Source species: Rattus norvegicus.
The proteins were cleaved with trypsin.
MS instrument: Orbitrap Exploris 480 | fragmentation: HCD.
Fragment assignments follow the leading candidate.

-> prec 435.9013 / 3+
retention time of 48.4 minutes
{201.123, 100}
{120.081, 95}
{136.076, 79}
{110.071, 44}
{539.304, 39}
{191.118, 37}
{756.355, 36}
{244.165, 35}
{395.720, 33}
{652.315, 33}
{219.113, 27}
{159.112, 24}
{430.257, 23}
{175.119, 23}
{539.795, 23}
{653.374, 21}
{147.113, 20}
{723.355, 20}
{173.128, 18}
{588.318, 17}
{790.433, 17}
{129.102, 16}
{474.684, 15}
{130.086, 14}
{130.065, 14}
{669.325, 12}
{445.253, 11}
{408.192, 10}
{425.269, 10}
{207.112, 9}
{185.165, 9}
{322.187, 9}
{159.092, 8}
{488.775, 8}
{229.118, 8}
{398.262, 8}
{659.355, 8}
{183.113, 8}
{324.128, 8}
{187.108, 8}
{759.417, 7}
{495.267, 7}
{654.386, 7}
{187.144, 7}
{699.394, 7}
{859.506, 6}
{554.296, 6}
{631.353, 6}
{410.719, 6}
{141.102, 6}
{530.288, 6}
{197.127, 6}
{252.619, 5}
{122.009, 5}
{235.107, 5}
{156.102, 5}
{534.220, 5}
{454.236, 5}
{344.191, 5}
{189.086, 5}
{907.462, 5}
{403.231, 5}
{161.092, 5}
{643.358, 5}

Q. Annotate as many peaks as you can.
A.
immonium H	110.071
y1	175.119
a2	201.123
b2	229.118
y6 2+	395.720
y3	425.269
y7 2+	445.253
y8 2+	488.775
y9-H2O 2+	530.288
y9 2+	539.304
y5	653.374
y6	790.433

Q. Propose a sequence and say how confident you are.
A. DITSVHLDHLR - confident

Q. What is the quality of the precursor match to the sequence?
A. The calculated m/z is 435.9018, so the error is -1.2 ppm.

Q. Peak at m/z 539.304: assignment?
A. The annotation at m/z 539.304 is y9 2+, which stands for the last 9 residues (TSVHLDHLR), charge 2+.